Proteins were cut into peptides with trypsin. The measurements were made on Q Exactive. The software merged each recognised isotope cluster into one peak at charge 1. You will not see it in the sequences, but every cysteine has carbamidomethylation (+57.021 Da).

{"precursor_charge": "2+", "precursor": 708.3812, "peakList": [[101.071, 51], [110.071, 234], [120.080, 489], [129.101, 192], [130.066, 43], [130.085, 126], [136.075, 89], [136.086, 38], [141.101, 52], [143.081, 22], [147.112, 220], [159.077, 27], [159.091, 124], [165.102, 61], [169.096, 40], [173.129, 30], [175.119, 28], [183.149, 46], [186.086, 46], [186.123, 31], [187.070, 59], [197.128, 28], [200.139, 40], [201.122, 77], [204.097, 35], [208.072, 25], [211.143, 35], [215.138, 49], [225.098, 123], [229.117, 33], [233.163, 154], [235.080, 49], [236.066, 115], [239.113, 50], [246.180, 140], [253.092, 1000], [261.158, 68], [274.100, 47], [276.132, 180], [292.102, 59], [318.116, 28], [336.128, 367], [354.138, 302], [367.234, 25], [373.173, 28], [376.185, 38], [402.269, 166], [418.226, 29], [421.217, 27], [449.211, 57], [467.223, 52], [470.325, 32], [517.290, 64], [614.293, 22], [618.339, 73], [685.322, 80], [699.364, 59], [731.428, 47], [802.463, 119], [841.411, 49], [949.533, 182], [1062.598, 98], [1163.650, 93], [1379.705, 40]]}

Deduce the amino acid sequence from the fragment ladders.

The precursor m/z of 708.3812 at charge 2+ translates to a neutral mass of 1414.748 Da.

y ions: C-terminus first, starting mass water plus a proton (19.018):
y1 147.112: +128.094 = K
y2 246.180: +99.068 = V
y? 402.269: +156.089 = possibly R, or G + V (order not shown)
y? 517.290: +115.021 = D
y? 618.339: +101.049 = T
y? 731.428: +113.089 = L/I
y? 802.463: +71.035 = A
y? 949.533: +147.070 = F
y? 1062.598: +113.065 = L/I
y? 1163.650: +101.052 = T
MH+ minus the last y ion: 252.11 = possibly D + H (order not shown)

Beginning at a proton (1.007), read the b ions from the N-terminus:
b2 253.092: +252.085 = possibly D + H (order not shown)
b3 354.138: +101.046 = T
b4 467.223: +113.085 = L/I
b5 614.293: +147.070 = F
b6 685.322: +71.029 = A

Reading, N- to C-terminus: <gap 252.085>TLFALTD<gap 156.089>VK (unresolved stretches are given as masses). L is written for L/I.

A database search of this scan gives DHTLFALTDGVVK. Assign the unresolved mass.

252.085 = DH (calculated 252.086)
156.089 = GV (calculated 156.090)
Total: 1414.746 Da calculated, 1414.748 Da from the precursor.

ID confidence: secure
Matched peaks: 110.071: Imm-H, 120.080: Imm-F, 129.101: y1-H2O+, 130.085: y1-NH3+, 147.112: y1+, 197.128: int(TL-H2O), 215.138: int(TL), 225.098: a2+, 233.163: int(LF-CO), 235.080: b2-H2O+, 239.113: int(HT), 246.180: y2+, 253.092: b2+, 261.158: int(LF), 274.100: int(TDG), 336.128: b3-H2O+, 354.138: b3+, 402.269: y4+, 449.211: b4-H2O+, 467.223: b4+, 517.290: y5+, 614.293: b5+, 618.339: y6+, 685.322: b6+, 699.364: parent-H2O++, 731.428: y7+, 802.463: y8+, 949.533: y9+, 1062.598: y10+, 1163.650: y11+